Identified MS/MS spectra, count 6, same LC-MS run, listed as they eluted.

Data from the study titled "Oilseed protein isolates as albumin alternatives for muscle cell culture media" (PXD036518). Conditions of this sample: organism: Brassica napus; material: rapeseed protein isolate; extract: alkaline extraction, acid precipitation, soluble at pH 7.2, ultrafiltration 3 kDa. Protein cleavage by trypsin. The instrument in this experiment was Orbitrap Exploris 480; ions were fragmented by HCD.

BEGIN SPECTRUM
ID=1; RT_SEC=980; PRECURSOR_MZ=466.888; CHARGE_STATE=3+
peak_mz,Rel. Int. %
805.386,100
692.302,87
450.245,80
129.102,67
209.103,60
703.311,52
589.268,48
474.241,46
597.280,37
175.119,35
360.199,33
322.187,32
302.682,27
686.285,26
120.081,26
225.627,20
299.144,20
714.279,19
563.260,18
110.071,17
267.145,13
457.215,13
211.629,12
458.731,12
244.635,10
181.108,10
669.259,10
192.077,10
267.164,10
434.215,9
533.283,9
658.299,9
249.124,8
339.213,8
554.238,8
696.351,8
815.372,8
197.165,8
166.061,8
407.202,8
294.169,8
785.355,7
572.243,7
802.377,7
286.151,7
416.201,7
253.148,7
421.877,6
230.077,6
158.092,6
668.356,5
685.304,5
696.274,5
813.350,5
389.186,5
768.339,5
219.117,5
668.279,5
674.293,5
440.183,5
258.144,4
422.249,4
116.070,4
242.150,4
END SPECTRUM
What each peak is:
110.071 → H immonium
158.092 → y1-NH3
175.119 → y1
181.108 → a2
209.103 → b2
225.627 → b4^2
230.077 → internal ND
242.150 → internal IQ
286.151 → y2-NH3
299.144 → b5^2
322.187 → b3
360.199 → y3
389.186 → internal IQM[+15.9949]
422.249 → a4
450.245 → b4
457.215 → y4-NH3
474.241 → y4
533.283 → b5-CH4SO
572.243 → y5-NH3
589.268 → y5
597.280 → b5
668.356 → a6
685.304 → y6-H2O
686.285 → y6-NH3
696.351 → b6
703.311 → y6
785.355 → y7-NH3
802.377 → y7
Top candidate: AHIQM[+15.9949]VNDNGQR - firm, 99%
Chemical formula: C55H91N21O20S; Precursor neutral mass: 1397.642 Da

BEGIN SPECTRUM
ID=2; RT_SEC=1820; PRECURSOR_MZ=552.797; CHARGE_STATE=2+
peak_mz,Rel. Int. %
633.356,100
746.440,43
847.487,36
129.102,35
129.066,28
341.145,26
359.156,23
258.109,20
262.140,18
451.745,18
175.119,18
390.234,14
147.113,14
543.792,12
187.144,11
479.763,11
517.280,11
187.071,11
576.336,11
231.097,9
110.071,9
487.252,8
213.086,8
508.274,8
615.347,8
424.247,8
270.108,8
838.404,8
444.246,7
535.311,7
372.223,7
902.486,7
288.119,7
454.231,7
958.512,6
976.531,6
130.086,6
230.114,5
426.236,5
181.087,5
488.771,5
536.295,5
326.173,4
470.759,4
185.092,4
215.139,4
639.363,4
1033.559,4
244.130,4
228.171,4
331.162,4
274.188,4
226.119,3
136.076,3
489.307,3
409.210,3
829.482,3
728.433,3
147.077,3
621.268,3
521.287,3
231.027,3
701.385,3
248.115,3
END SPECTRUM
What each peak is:
129.066 → b2
129.102 → y1-H2O
130.086 → y1-NH3
147.113 → y1
187.071 → internal GE
187.144 → internal TI-CO
213.086 → internal ET-H2O
215.139 → internal TI
228.171 → internal VK
230.114 → a3
231.097 → internal ET
244.130 → y2-H2O
258.109 → b3
262.140 → y2
270.108 → internal GET-H2O
288.119 → internal GET
331.162 → a4
341.145 → b4-H2O
359.156 → b4
372.223 → y3-H2O
390.234 → y3
424.247 → y8^2
454.231 → b5-H2O
479.763 → y9-H2O^2
488.771 → y9^2
489.307 → y4
508.274 → y10-H2O^2
517.280 → y10^2
543.792 → parent-H2O^2
576.336 → y5
615.347 → y6-H2O
633.356 → y6
728.433 → y7-H2O
746.440 → y7
829.482 → y8-H2O
847.487 → y8
958.512 → y9-H2O
976.531 → y9
1033.559 → y10
Top candidate: AGETIGSVKDK - firm, 99%
Chemical formula: C46H81N13O18; Precursor neutral mass: 1103.579 Da

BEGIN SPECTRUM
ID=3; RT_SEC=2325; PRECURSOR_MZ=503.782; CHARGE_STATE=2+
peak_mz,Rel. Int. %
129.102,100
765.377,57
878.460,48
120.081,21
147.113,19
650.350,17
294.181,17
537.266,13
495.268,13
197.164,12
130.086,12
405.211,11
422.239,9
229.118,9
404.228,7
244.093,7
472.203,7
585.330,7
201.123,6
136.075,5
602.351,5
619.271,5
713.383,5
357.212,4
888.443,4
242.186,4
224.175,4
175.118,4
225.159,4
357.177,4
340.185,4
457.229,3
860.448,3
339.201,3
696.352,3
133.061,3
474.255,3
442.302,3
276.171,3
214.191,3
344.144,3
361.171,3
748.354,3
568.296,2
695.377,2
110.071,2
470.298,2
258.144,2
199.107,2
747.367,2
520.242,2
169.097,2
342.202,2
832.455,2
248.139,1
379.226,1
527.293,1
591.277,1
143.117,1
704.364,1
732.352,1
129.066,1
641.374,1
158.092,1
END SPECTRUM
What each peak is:
120.081 → F immonium
129.102 → y1-H2O
130.086 → y1-NH3
147.113 → y1
201.123 → internal LD-CO
214.191 → a2
224.175 → b2-H2O
225.159 → b2-NH3
229.118 → internal LD
242.186 → b2
244.093 → internal DQ
276.171 → y2-H2O
294.181 → y2
339.201 → b3-H2O
340.185 → b3-NH3
342.202 → internal LDI
344.144 → internal DID
357.177 → internal IDQ
357.212 → b3
404.228 → y3-H2O
405.211 → y3-NH3
422.239 → y3
442.302 → a4
457.229 → internal LDID
470.298 → b4
472.203 → internal DIDQ
495.268 → parent-NH3^2
520.242 → y4-NH3
537.266 → y4
568.296 → b5-NH3
585.330 → b5
650.350 → y5
695.377 → b6-H2O
696.352 → b6-NH3
713.383 → b6
747.367 → y6-H2O
748.354 → y6-NH3
765.377 → y6
832.455 → a7
860.448 → b7
878.460 → y7
Top candidate: KLDIDQFK - firm, 99%
Chemical formula: C46H75N11O14; Precursor neutral mass: 1005.549 Da

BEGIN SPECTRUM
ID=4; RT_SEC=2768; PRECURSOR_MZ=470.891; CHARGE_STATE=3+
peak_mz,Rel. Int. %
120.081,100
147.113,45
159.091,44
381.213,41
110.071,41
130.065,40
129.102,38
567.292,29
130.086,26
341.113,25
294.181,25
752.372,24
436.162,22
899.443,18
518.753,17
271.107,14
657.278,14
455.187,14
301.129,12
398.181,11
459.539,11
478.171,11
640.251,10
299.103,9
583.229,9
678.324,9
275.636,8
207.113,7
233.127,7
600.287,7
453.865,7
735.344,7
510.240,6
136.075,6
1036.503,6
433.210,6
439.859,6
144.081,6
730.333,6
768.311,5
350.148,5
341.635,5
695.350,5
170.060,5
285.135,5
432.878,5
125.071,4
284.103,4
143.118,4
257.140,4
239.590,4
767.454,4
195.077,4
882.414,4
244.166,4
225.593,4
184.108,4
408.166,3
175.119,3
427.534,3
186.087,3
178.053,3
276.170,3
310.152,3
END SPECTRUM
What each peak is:
110.071 → H immonium
120.081 → F immonium
129.102 → y1-H2O
130.086 → y1-NH3
136.075 → Y immonium
147.113 → y1
159.091 → W immonium
184.108 → a2
186.087 → internal GQ
195.077 → b2-NH3
257.140 → internal HF-CO
275.636 → y4-NH3^2
276.170 → y2-H2O
285.135 → internal HF
294.181 → y2
301.129 → internal YH
350.148 → b6-NH3^2
381.213 → y3
398.181 → internal PYH
432.878 → y10^3
433.210 → y10^3+i
510.240 → y8-NH3^2
518.753 → y8^2
567.292 → y4
600.287 → y9^2
678.324 → y5-NH3
695.350 → y5
730.333 → internal PYHFGQ
735.344 → y6-NH3
752.372 → y6
882.414 → y7-NH3
899.443 → y7
1036.503 → y8
Top candidate: NPYHFGQWSFK - firm, 99%
Chemical formula: C69H87N17O16; Precursor neutral mass: 1409.651 Da

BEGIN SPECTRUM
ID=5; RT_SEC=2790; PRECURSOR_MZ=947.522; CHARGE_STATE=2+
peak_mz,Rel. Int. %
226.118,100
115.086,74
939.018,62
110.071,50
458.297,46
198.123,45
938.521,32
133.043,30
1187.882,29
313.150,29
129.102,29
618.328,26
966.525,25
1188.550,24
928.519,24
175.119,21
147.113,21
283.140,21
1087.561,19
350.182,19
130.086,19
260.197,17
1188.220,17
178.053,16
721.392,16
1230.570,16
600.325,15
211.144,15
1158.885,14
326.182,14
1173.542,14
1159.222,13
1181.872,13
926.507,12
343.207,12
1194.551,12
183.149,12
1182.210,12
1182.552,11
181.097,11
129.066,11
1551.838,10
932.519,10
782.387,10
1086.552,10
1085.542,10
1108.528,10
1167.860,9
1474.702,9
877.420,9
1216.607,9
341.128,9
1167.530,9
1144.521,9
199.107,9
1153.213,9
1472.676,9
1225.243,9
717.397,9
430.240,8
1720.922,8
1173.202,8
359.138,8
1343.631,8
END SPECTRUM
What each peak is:
175.119 → y1
183.149 → a2
211.144 → b2
326.182 → y3-NH3
343.207 → y3
430.240 → y4
600.325 → y11^2
721.392 → y13^2
928.519 → y9
938.521 → parent-H2O^2
939.018 → parent-H2O^2+i
966.525 → b8
1551.838 → b14
Top candidate: IPLELERDQSVALSPAR - good, 90%
Chemical formula: C82H140N24O27; Precursor neutral mass: 1893.029 Da
Probable co-eluting peptide: PQSPQQRPPLLQQC[+57.0215]C[+57.0215]NELHQEEPLC[+57.0215]VC[+57.0215]PTLK (4+, m/z 946.95): y1 147.113, b2 226.118, y2 260.197, b3 313.150, y4 458.297, y5 618.328, y6 717.397, y7 877.420, y9 1087.561, y10 1216.607

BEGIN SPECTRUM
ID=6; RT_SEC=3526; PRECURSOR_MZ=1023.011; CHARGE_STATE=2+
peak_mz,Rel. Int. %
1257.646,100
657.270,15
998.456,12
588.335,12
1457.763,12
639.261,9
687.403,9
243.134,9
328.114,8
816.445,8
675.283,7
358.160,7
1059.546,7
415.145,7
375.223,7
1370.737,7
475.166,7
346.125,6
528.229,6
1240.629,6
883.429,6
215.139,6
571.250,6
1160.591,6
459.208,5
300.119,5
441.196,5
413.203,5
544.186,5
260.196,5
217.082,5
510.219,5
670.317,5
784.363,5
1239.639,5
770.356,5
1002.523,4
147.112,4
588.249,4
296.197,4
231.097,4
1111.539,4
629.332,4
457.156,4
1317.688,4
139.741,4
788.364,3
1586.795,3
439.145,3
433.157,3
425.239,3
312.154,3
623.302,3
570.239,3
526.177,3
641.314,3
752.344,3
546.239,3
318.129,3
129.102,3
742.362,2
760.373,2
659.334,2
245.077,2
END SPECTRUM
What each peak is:
129.102 → y1-H2O
147.112 → y1
215.139 → a2
217.082 → internal DT
231.097 → internal TE
243.134 → b2
245.077 → internal ED
260.196 → y2
300.119 → internal TES-H2O
318.129 → internal TES
328.114 → internal EDT-H2O
346.125 → internal EDT
358.160 → b3
375.223 → y3
433.157 → internal DTES
441.196 → b4-H2O
459.208 → b4
475.166 → internal EDTE
570.239 → b5-H2O
571.250 → internal PTGWE
588.249 → b5
588.335 → y5
629.332 → y11^2
657.270 → b6-H2O
670.317 → internal PTGWEV
675.283 → b6
687.403 → y6
760.373 → a7
770.356 → b7-H2O
788.364 → b7
816.445 → y7
1002.523 → y8
1059.546 → y9
1160.591 → y10
1239.639 → y11-H2O
1240.629 → y11-NH3
1257.646 → y11
1370.737 → y12
1457.763 → y13
1586.795 → y14
Top candidate: IEDTESLPTGWEVNVDLK - firm, 99%
Chemical formula: C90H141N21O33; Precursor neutral mass: 2044.007 Da